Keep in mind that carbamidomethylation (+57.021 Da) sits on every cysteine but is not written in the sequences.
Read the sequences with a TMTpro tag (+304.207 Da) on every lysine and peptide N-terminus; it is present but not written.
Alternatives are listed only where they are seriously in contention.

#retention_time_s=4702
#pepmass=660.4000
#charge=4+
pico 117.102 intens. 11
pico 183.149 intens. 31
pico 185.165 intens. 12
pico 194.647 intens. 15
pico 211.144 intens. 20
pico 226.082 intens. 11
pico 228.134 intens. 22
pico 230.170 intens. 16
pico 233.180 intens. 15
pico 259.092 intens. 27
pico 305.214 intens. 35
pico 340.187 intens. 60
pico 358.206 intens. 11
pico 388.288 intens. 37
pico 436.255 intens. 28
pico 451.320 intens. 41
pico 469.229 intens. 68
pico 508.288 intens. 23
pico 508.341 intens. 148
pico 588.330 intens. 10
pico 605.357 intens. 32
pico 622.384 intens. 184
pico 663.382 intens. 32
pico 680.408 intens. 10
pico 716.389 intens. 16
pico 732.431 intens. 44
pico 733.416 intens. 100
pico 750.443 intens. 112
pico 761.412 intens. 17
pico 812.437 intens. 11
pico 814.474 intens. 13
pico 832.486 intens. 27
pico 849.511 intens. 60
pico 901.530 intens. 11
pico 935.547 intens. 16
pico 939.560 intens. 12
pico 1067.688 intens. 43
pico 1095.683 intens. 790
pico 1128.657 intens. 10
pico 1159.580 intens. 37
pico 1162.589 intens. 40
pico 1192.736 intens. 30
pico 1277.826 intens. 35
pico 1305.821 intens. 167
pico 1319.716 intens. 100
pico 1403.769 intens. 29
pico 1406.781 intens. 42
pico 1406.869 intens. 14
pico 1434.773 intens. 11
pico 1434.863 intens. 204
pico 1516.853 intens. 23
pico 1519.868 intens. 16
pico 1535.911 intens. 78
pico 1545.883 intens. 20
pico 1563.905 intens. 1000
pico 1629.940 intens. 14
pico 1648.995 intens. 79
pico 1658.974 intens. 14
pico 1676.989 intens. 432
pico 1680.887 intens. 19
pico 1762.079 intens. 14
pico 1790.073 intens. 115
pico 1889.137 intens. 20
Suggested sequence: MLNKPIEEIIVQNGK - almost certain, 99%
Modifications: only the fixed ones
Elemental formula: C100[13C]21H207N23[15N]6O32S
Calculated monoisotopic mass: 2637.5709 Da
Bonds covered: 13 of 14
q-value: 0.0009
Protein's organism: Rattus norvegicus
Order not fixed by the main ion series: L2-N3
What each peak is: 451.32 is y1 | 508.34 is y2 | 622.38 is y3 | 750.44 is y4 | 849.51 is y5 | 436.26 is b1 | 663.38 is b3 | 1095.68 is b4 | 1192.74 is b5 | 1305.82 is b6 | 1434.86 is b7 | 1563.91 is b8 | 1676.99 is b9 | 1790.07 is b10 | 1889.14 is b11 | 605.36 is y3-NH3 | 732.43 is y4-H2O | 733.42 is y4-NH3 | 832.49 is y5-NH3 | 1545.88 is b8-H2O | 1658.97 is b9-H2O | 1067.69 is a4 | 1277.83 is a6 | 1406.87 is a7 | 1535.91 is a8 | 1649.00 is a9 | 1762.08 is a10 | 183.15 is int PI-CO | 211.14 is int PI | 228.13 is int LN | 259.09 is int EE | 340.19 is int PIE | 469.23 is int PIEE | 305.21 is whole tag

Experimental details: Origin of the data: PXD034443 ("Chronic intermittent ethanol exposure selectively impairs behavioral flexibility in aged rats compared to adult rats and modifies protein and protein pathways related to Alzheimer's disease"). Species sampled: Rattus norvegicus. Protein cleavage by trypsin. The instrument used was Q Exactive HF.